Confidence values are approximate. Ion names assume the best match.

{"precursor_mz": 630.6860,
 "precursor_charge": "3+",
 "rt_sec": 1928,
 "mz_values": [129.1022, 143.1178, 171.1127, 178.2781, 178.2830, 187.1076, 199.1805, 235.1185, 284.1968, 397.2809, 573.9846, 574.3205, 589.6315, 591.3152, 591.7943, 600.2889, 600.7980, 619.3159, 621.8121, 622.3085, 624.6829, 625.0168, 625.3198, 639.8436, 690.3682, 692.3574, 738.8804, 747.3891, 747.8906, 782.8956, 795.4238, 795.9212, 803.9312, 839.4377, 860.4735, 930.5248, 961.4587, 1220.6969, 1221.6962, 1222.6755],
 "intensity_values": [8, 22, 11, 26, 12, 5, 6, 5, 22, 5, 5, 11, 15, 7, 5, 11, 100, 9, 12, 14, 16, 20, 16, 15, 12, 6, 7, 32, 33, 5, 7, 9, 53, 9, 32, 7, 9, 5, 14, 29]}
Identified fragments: [(803.9312, "y15++"), (747.8906, "y14++ 13C"), (860.4735, "y16++"), (747.3891, "y14++"), (143.1178, "a2"), (284.1968, "b3"), (625.0168, "prec-NH3+++"), (624.6829, "prec-H2O+++"), (639.8436, "y12++"), (690.3682, "y13++"), (171.1127, "b2"), (574.3205, "y16+++ 13C"), (795.9212, "y15-NH3++ 13C"), (129.1022, "y1-H2O"), (738.8804, "y14-NH3++"), (591.3152, "y11++"), (930.5248, "y9"), (795.4238, "y15-NH3++"), (397.2809, "b4"), (573.9846, "y16+++"), (235.1185, "internal-PH")]
Peptide matches:
- GLILNTPHNPTGTVLSQK, 90%
Modified residues: none
Molecular formula: C83H140N24O26
Intensity explained: 52%
Cleavages seen: 7 of 17
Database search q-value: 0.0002

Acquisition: Sample origin: Bacillus subtilis subsp. subtilis str. 168. Experimental condition: strain: 168; material: cells, soluble proteome; treatment: in-cell crosslinking with DSSO; extract: crosslinked peptides enriched by cation exchange and size exclusion chromatography. Proteins were digested with trypsin. These spectra were measured on Orbitrap Fusion Lumos.